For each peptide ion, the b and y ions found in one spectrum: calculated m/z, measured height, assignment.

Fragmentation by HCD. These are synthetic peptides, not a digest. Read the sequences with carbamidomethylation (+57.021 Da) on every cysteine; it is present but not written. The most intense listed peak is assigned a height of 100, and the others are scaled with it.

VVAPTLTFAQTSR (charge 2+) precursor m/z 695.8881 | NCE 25
199.144 28 b2
262.151 1 y2
270.181 16 b3
363.199 3 y3
491.257 4 y4
561.301 100 y10 2+
562.294 9 y5
581.366 2 b6
596.820 66 y11 2+
682.413 1 b7
709.363 12 y6
810.410 22 y7
829.482 1 b8
923.495 9 y8
1024.542 7 y9
1121.595 44 y10
1192.632 24 y11

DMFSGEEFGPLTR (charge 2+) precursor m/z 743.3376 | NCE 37
175.119 55 y1
247.075 66 b2
276.167 10 y2
394.143 11 b3
481.175 3 b4
486.303 25 y4
543.325 69 y5
690.393 71 y6
819.436 53 y7
948.479 19 y8
1005.500 74 y9
1092.532 100 y10
1239.600 26 y11

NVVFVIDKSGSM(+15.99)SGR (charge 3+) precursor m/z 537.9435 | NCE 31
175.119 18 y1
214.119 63 b2
313.187 26 b3
319.172 4 y3
413.198 19 y8 2+
460.255 6 b4
470.711 20 y9 2+
527.253 48 y10 2+
576.788 48 y11 2+
610.261 12 y6
650.322 77 y12 2+
697.293 38 y7
699.856 100 y13 2+
825.388 14 y8
940.415 24 y9
1053.499 15 y10
1152.568 4 y11

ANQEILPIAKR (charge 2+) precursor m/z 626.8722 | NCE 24
175.119 9 y1
186.087 11 b2
303.214 3 y2
314.146 18 b3
374.251 8 y3
443.188 36 b4
470.303 1 y8 2+
487.335 1 y4
534.332 47 y9 2+
556.273 27 b5
584.388 100 y5
591.354 21 y10 2+
669.357 17 b6
697.472 71 y6
810.556 57 y7
879.493 1 b8
939.599 42 y8
950.531 1 b9
1067.657 11 y9

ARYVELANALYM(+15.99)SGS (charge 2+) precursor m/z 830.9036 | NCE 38
106.050 7 y1
163.071 7 y2
228.146 14 b2
250.103 7 y3
391.209 8 b3
397.139 18 y4
402.224 12 b7 2+
459.246 21 b8 2+
490.277 12 b4
494.764 46 b9 2+
551.306 1 b10 2+
560.202 4 y5
619.320 58 b5
732.404 36 b6
803.441 43 b7
917.484 69 b8
988.521 100 b9
1101.605 74 b10
1264.668 21 b11

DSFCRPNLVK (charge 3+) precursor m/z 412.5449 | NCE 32
147.113 90 y1
203.066 12 b2
246.181 22 y2
363.735 21 y6 2+
443.750 100 y7 2+
517.284 48 y8 2+
560.800 11 y9 2+
570.361 14 y5

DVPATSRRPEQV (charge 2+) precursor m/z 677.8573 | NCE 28
215.103 1 b2
246.145 1 y2
442.241 1 b8 2+
472.240 2 y4
555.289 7 b10 2+
570.810 19 y10 2+
619.318 3 b11 2+
620.344 100 y11 2+
883.474 2 b8

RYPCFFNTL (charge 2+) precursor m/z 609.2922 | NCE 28
132.102 16 y1
233.150 45 y2
289.131 5 b4 2+
320.172 34 b2
347.193 6 y3
362.665 7 b5 2+
417.224 4 b3
436.200 10 b6 2+
493.221 7 b7 2+
494.261 2 y4
543.745 56 b8 2+
577.255 46 b4
724.324 96 b5
871.392 100 b6
898.413 6 y7
985.435 90 b7
1086.483 20 b8

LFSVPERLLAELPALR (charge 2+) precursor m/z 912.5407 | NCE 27
175.119 51 y1
261.160 14 b2
348.192 21 b3
456.293 20 y4
569.377 100 y5
576.367 31 y10 2+
689.414 19 y12 2+
738.948 13 y13 2+
782.464 19 y14 2+
1255.704 94 b11
1368.789 54 b12
1649.963 33 b15

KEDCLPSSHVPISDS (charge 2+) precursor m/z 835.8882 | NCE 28
308.109 7 y3
373.172 6 b3
518.246 100 y5
527.735 17 b9 2+
577.269 19 b10 2+
617.314 8 y6
625.795 11 b11 2+
646.286 17 b5
682.337 17 b12 2+
725.853 5 b13 2+
783.367 18 b14 2+
917.403 7 b8
1025.490 20 y10
1054.462 15 b9
1153.531 78 b10

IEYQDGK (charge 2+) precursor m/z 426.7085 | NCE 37
147.113 100 y1
204.134 59 y2
243.134 12 b2
319.161 30 y3
447.220 13 y4
610.283 15 y5

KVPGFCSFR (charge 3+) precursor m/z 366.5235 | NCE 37
175.119 82 y1
228.171 15 b2
285.129 2 y4 2+
322.187 34 y2
325.223 2 b3
345.176 1 b6 2+
382.245 27 b4
409.219 100 y3
529.313 1 b5
569.250 52 y4
716.318 4 y5
773.340 11 y6

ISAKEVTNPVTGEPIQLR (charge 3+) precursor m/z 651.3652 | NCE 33
175.119 5 y1
201.123 6 b2
272.160 1 b3
288.203 2 y2
313.703 9 y5 2+
400.255 1 b4
416.262 4 y3
422.232 10 b8 2+
457.259 1 y8 2+
470.759 8 b9 2+
506.793 2 y9 2+
520.293 1 b10 2+
529.298 2 b5
529.346 1 y4
555.319 2 y10 2+
570.817 3 b11 2+
599.327 1 b12 2+
612.341 1 y11 2+
626.398 56 y5
628.366 5 b6
663.849 1 b13 2+
712.399 2 y13 2+
729.414 5 b7
755.441 7 y6
812.462 38 y7
843.457 53 b8
876.486 1 y16 2+
913.510 100 y8
920.002 1 y17 2+
940.510 1 b9
1012.579 4 y9
1039.578 2 b10
1109.631 3 y10
1140.626 1 b11
1324.722 1 y12
1326.690 1 b13

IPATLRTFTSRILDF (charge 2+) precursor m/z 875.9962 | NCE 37
166.086 11 y1
211.144 10 b2
281.113 6 y2
282.181 3 b3
383.229 7 b4
622.859 22 b11 2+
652.414 5 b6
679.401 7 b12 2+
684.885 3 y11 2+
735.943 10 b13 2+
750.414 7 y6
770.928 5 y13 2+
793.457 100 b14 2+
819.454 12 y14 2+
998.531 7 y8
1099.578 15 y9